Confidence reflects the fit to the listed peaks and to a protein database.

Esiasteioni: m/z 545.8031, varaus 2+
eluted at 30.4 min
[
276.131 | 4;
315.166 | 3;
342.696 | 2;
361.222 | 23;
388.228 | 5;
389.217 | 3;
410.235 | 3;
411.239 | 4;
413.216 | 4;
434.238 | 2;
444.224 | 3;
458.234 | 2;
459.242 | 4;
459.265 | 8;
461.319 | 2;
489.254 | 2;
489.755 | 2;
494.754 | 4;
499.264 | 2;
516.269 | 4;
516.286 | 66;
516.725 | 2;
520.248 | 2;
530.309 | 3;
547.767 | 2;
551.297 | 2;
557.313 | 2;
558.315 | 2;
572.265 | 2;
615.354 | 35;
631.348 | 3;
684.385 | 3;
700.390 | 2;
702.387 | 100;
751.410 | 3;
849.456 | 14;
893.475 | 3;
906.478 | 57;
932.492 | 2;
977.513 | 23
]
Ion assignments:
mz,ion
276.131,int. AGF
315.166,int. SVGA
342.696,y7-H2O++
361.222,a4
388.228,y3
389.217,b4
458.234,b5-H2O
459.265,y4
489.254,y10++
489.755,y10++ M+1
499.264,y5-NH3
516.286,y5
557.313,b6-H2O
615.354,y6
684.385,y7-H2O
702.387,y7
849.456,y8
906.478,y9
977.513,y10
Ranked matches:
1) LAGFSVGAVNR: 0.99
Modified residues: none
Chemical formula: C48H79N15O14
Precursor error: -1.3 ppm
Share of listed intensity explained: 86%
Bonds covered: 8 of 10
Source protein: Phosphoribosylformylglycinamidine cyclo-ligase (purM, A0A0H3C924)
Taxon: Caulobacter vibrioides
Termini: one end was not made by the enzyme
Order not shown by the fragments: V9-R11

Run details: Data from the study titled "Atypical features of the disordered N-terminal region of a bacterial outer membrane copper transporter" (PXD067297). The sample material stems from Caulobacter vibrioides NA1000. Conditions of this sample: strain: NA1000; medium: PYE. The peptides come from proteins digested with trypsin. Instrument used: timsTOF Pro.